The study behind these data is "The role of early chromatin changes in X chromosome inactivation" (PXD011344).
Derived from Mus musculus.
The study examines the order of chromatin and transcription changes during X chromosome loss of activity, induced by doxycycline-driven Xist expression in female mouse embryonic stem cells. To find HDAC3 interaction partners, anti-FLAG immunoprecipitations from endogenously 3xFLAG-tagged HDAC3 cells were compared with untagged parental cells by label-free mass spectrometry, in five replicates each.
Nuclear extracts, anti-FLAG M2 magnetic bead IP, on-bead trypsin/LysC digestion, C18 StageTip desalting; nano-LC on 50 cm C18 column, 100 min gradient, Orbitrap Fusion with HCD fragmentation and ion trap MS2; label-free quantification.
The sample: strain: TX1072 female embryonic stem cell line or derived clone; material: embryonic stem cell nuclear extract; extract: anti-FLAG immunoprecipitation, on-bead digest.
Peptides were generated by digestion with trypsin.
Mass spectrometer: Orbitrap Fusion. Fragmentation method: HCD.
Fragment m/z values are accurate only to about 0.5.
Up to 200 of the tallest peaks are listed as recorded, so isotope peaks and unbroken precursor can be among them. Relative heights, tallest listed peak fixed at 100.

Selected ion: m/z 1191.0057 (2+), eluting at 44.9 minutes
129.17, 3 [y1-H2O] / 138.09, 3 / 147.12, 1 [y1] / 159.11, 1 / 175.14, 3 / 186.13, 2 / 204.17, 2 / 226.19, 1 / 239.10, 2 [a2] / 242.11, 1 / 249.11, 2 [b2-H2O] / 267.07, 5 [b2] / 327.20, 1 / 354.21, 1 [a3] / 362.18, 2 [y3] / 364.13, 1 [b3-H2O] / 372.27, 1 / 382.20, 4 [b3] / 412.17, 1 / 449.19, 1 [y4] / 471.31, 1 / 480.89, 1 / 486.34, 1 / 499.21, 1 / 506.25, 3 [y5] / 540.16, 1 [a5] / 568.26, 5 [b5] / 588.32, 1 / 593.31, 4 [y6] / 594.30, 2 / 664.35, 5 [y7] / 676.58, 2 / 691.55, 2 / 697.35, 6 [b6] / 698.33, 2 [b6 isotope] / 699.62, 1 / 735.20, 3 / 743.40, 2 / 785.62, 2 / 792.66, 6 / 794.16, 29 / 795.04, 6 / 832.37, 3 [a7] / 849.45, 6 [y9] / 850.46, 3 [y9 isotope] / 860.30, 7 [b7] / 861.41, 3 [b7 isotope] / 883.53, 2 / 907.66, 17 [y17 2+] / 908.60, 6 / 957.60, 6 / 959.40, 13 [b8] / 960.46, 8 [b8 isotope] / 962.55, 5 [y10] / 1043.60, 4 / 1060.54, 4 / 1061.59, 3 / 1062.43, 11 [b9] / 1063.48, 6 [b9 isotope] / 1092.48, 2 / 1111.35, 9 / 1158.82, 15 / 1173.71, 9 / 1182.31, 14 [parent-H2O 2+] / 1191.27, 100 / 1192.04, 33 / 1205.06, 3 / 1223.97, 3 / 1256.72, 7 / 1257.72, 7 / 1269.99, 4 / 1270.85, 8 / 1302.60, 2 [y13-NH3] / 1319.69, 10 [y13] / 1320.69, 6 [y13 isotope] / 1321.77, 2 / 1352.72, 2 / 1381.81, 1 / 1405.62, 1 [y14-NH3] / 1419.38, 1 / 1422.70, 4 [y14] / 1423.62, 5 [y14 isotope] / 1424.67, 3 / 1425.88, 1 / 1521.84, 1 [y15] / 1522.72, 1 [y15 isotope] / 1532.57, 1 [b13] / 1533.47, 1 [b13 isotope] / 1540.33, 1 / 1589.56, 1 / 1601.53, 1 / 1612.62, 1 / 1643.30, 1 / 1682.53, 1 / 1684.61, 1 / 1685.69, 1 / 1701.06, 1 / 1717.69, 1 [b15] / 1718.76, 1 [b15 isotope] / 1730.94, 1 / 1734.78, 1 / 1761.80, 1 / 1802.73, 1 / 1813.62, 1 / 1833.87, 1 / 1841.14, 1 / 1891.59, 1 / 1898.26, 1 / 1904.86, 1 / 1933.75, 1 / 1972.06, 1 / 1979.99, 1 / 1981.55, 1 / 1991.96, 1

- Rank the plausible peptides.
  HEDGEEYVCPMELGQASGSSQK
P(correct): 99%

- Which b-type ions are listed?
  b2, b3, b5, b6, b7, b8, b9, b13 and b15.

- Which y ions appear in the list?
  y1, y3, y4, y5, y6, y7, y9, y10, y13, y14, y15 and y17.

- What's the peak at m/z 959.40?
  For m/z 959.40, the assignment is b8: the first 8 residues (HEDGEEYV), charge 1+.